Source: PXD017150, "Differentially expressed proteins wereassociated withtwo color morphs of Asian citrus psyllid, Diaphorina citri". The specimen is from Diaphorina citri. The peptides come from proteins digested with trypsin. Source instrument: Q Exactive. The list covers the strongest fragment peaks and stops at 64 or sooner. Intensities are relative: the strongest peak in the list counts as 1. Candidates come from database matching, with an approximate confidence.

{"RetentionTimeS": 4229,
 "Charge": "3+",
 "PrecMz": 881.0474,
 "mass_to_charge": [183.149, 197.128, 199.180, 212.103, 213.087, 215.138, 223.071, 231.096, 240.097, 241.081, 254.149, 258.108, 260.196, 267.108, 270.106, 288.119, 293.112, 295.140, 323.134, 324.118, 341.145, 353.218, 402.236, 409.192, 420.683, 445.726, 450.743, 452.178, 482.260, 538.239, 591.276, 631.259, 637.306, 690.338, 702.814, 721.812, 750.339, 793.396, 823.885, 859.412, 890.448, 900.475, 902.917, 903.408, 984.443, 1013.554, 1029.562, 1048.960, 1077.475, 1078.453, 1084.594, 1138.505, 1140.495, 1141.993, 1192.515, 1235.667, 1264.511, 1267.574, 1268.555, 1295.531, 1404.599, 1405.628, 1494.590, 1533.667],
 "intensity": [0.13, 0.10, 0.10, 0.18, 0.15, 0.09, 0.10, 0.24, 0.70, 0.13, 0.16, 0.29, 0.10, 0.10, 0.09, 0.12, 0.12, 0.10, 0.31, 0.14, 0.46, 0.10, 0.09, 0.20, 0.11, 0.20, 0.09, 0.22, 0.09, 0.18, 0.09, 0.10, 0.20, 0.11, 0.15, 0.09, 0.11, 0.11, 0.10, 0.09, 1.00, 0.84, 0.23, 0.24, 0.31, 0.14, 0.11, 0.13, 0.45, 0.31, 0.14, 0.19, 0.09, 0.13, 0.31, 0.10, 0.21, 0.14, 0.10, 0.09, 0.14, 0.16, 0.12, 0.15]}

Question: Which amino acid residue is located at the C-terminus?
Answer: It is lysine (K).

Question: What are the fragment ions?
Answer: VP internal 197.128; TE-H2O internal 213.087; TE internal 231.096; b2-H2O+ 240.097; b2-NH3+ 241.081; VPG internal 254.149; b2+ 258.108; y2+ 260.196; EH internal 267.108; TEG-H2O internal 270.106; TEG internal 288.119; EY internal 293.112; b3-H2O+ 341.145; VPGV internal 353.218; y3+ 409.192; y8++ 445.726; PGVVE internal 482.260; y4+ 538.239; PGVVEC[+45.9877] internal 631.259; y5+ 637.306; y12++ 702.814; y7+ 793.396; y14++ 823.885; y8+ 890.448; y16++ 902.917; y17++ 984.443; y18++ 1048.960; y19++ 1077.475; y10+ 1138.505; y20++ 1141.993; y21++ 1192.515; y11+ 1267.574; y12+ 1404.599; y13+ 1533.667

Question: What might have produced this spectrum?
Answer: EQTEGEYSALEHEC[+45.9877]VPGVVEC[+45.9877]LK, 99%

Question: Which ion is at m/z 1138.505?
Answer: m/z 1138.505, ion y10+, the last 10 residues (CVPGVVECLK), charge 1+.

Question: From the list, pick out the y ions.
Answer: y2, y3, y4, y5, y7, y8, y10, y11, y12, y13, y14, y16, y17, y18, y19, y20 and y21.

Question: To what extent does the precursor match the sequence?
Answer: A theoretical m/z of 881.0478 puts the error at -0.5 ppm.

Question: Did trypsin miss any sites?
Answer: Zero.